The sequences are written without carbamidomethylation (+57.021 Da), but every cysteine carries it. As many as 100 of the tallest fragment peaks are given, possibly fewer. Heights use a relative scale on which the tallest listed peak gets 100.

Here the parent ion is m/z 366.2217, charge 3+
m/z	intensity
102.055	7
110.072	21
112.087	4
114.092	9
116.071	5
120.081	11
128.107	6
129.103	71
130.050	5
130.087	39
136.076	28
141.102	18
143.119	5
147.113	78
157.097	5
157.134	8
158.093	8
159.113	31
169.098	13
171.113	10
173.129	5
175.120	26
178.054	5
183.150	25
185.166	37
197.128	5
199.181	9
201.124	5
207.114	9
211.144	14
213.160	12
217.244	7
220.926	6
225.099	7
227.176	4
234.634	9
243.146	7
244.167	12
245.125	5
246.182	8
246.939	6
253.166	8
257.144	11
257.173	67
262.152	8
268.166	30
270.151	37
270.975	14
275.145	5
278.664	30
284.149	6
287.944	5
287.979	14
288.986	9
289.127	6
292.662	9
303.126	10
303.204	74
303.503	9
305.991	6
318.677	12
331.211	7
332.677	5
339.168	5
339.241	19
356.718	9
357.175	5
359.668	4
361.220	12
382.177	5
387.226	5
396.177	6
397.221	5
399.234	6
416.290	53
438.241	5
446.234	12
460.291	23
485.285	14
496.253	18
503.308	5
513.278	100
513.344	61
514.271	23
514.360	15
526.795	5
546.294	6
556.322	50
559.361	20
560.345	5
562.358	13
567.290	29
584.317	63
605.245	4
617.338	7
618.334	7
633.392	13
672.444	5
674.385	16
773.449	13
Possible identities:
  LRENAPIGVK: firm, 99%
Modified residues: none
Molecular formula: C48H85N15O14
Calculated mass: 1095.6400 Da
Explained intensity: 49%
Protein: Large ribosomal subunit protein uL5 (rplE, A0ABT6T991)
Residues: 80-89
Peaks accounted for:
- 102.055: imm E
- 112.087: imm R-NH3
- 129.103: y1-H2O
- 130.087: y1-NH3
- 147.113: y1
- 246.182: y2
- 253.166: b2-NH3
- 257.144: b4 2+
- 257.173: y5 2+
- 268.166: internal PIG
- 284.149: b5-NH3 2+
- 292.662: b5 2+
- 303.204: y3
- 332.677: b6-NH3 2+
- 399.234: b3
- 416.290: y4
- 485.285: a4
- 496.253: b4-NH3
- 513.278: b4
- 513.344: y5
- 556.322: a5
- 567.290: b5-NH3
- 584.317: b5

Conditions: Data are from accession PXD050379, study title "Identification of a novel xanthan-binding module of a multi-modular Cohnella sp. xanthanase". The sample was prepared from Cohnella sp. Enzyme: trypsin. Spectra from Q Exactive HF, fragmentation method HCD.